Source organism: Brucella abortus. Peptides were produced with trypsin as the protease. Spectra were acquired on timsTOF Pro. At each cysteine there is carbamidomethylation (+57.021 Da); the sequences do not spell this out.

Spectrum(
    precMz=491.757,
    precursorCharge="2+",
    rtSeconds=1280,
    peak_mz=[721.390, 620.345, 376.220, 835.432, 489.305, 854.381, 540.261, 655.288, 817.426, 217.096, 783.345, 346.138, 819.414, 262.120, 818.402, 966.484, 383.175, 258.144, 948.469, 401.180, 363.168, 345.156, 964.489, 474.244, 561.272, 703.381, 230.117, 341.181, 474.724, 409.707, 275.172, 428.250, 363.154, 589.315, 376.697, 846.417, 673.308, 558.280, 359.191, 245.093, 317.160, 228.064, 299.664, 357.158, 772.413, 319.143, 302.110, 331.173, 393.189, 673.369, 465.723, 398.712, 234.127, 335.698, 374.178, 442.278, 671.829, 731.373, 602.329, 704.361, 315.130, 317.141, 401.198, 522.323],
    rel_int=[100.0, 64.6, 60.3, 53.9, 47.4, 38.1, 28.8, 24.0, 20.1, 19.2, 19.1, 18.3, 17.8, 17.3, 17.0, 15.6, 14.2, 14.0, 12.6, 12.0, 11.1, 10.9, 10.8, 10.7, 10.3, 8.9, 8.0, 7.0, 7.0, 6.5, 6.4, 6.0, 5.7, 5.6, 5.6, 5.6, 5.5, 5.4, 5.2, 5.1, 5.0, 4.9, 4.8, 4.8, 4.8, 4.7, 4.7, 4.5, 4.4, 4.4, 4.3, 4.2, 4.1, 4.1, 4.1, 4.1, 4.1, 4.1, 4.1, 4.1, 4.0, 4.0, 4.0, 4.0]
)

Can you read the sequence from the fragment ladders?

The precursor at m/z 491.757 with charge 2+ has a neutral mass of 981.499 Da.

The y ions, taken from the C-terminus, build up from water plus a proton (19.018):
y2 275.172: +256.154 = a gap (could be K + Q, in either order)
y3 376.220: +101.048 = T
y4 489.305: +113.085 = L/I
y5 620.345: +131.040 = M
y6 721.390: +101.045 = T
y7 835.432: +114.042 = N
Interval from the last y ion to the full peptide (MH+): 147.07 = F

Series: b; read from: N-terminus; start: a proton (1.007):
b2 262.120: +261.113 = a gap (could be F + N, in either order)
b3 363.168: +101.048 = T

Partial sequence: FNTMLT[256.154]. Read L as L or I.

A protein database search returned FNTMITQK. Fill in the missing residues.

The gap of 256.154 is QK, calculated 256.154.
Whole peptide: calculated 981.495 Da, measured 981.499.

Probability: 99%
Annotation:
m/z 234.13: a2
m/z 245.09: b2-NH3
m/z 258.14: y2-NH3
m/z 262.12: b2
m/z 275.17: y2
m/z 345.16: b3-H2O
m/z 346.14: b3-NH3
m/z 359.19: y3-NH3
m/z 363.17: b3
m/z 376.22: y3
m/z 409.71: y7-NH3^2
m/z 489.31: y4
m/z 602.33: y5-H2O
m/z 620.35: y5
m/z 703.38: y6-H2O
m/z 704.36: y6-NH3
m/z 721.39: y6
m/z 817.43: y7-H2O
m/z 818.40: b7-H2O
m/z 835.43: y7